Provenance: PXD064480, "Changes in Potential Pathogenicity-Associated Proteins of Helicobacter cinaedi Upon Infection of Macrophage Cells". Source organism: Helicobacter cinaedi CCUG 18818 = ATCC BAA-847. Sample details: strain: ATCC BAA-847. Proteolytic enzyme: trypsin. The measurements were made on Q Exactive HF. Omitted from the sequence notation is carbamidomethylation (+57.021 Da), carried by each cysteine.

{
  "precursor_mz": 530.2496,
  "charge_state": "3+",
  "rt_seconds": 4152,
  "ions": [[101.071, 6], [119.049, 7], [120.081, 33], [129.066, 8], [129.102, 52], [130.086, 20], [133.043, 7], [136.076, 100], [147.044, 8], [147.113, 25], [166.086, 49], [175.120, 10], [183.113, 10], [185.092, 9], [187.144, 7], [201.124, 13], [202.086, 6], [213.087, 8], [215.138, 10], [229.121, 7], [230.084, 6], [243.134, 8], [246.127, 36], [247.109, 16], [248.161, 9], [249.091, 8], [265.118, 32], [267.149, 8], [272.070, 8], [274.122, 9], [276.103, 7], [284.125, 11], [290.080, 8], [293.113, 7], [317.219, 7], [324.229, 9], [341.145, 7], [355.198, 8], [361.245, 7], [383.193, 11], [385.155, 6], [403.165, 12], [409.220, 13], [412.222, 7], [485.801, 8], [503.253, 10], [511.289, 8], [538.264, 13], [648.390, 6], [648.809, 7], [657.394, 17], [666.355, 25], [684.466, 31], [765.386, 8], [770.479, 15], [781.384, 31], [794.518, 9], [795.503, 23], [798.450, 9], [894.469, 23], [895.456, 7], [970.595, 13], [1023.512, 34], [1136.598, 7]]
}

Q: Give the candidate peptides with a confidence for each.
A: YECIEIDKESFR
Reliability: high

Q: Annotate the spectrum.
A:
mz,ion
120.08,F immonium
133.04,C(cam) immonium
136.08,Y immonium
175.12,y1
265.12,a2
293.11,b2
385.16,internal ECI-H2O
403.17,internal ECI
409.22,y3
503.25,y8-H2O²⁺
538.26,y4
648.81,y10²⁺
666.36,y5
781.38,y6
894.47,y7
1023.51,y8
1136.60,y9
Probable co-eluting peptide: M(+15.99)EQTLSIIKPDAVK, charge 3, m/z 530.29; its peaks: y1 147.11, y3 317.22, y6 657.39, y7 770.48, y9 970.60